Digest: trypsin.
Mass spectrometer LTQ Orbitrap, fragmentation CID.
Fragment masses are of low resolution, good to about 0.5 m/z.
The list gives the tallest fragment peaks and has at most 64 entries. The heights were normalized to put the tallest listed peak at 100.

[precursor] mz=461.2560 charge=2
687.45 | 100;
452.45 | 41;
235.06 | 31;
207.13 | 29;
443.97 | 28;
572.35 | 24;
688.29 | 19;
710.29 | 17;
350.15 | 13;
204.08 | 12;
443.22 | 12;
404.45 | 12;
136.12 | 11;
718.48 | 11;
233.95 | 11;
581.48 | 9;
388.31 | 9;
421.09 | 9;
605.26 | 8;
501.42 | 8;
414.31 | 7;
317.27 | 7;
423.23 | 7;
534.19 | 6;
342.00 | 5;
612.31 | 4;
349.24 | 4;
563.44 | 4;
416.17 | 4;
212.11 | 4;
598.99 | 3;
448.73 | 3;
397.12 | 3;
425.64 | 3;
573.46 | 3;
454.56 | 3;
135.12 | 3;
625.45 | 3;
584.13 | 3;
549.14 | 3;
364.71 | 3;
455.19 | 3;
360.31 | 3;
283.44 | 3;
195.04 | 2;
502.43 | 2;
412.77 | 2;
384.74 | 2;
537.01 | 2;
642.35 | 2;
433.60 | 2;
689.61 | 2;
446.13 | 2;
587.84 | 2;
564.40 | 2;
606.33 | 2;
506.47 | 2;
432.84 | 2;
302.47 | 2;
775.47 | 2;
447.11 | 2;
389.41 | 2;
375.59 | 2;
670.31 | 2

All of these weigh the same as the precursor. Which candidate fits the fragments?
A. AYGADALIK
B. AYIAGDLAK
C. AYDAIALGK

C (AYDAIALGK).

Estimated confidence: confident
Peak assignments: y7 at 687.45, precursor-H2O²⁺ at 452.45, b2 at 235.06, a2 at 207.13, y6 at 572.35, y7 isotope at 688.29, b3 at 350.15, y2 at 204.08, Y immonium at 136.12, b7 at 718.48, y4 at 388.31, b4 at 421.09, b6 at 605.26, y5 at 501.42, y3 at 317.27, b5 at 534.19, y6 isotope at 573.46, y5 isotope at 502.43, b6 isotope at 606.33, y4 isotope at 389.41